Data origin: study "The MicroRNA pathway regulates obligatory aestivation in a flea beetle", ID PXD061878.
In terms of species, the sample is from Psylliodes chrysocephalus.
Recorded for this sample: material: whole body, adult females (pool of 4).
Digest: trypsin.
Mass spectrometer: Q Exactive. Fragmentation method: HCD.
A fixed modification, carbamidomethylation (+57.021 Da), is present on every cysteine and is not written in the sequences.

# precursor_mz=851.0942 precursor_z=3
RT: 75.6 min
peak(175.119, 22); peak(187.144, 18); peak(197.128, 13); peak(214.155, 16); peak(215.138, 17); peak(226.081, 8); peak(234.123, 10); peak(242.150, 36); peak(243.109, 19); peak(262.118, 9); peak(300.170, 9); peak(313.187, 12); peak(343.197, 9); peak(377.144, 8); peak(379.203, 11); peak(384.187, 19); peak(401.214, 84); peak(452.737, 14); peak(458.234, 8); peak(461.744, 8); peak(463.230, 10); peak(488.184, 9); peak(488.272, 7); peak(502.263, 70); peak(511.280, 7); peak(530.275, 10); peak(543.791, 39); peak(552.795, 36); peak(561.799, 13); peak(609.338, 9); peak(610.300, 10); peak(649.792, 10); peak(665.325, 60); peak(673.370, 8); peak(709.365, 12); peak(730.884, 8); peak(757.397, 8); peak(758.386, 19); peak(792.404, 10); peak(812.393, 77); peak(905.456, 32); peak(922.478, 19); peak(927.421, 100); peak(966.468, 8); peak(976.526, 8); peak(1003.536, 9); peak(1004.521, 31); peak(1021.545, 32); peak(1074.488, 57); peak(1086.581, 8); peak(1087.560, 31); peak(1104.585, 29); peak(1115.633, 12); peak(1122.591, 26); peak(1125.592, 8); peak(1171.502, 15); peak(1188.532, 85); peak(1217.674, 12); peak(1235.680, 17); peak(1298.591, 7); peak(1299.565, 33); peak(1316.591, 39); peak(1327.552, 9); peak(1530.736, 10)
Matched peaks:
175.119	y1
401.214	y3
502.263	y4
665.325	y5
812.393	y6
927.421	y7
1074.488	y8
1188.532	y9
1316.591	y10
1530.736	y12
242.150	b2
313.187	b3
922.478	b8
461.744	b8++
1021.545	b9
511.280	b9++
1122.591	b10
561.799	b10++
1235.680	b11
384.187	y3-NH3
1171.502	y9-NH3
1298.591	y10-H2O
1299.565	y10-NH3
649.792	y10-H2O++
530.275	b5-NH3
757.397	b7-H2O
758.386	b7-NH3
379.203	b7-H2O++
905.456	b8-NH3
452.737	b8-H2O++
1003.536	b9-H2O
1004.521	b9-NH3
1104.585	b10-H2O
552.795	b10-H2O++
1217.674	b11-H2O
609.338	b11-H2O++
673.370	b12-H2O++
730.884	b13-NH3++
214.155	a2
187.144	int(TL-CO)
197.128	int(TL-H2O)
215.138	int(TL)
234.123	int(NF-CO)
243.109	int(QN)
262.118	int(NF)
343.197	int(TLQ)
377.144	int(NFD)
463.230	int(PHLD)
610.300	int(PHLDF)
709.365	int(PHLDFV)
Proposed peptides:
  QLAPHLDFVTLQNFDFYTPER	99%
Modifications: none
Formula: C119H171N29O34
Calculated monoisotopic mass: 2550.2543 Da
Precursor mass error: +2.5 ppm
Explained intensity: 88%
Source protein: GH18 domain-containing protein (PSYICH_LOCUS14918, A0A9P0D5I4)
Position in protein: 262-282
Species: Psylliodes chrysocephalus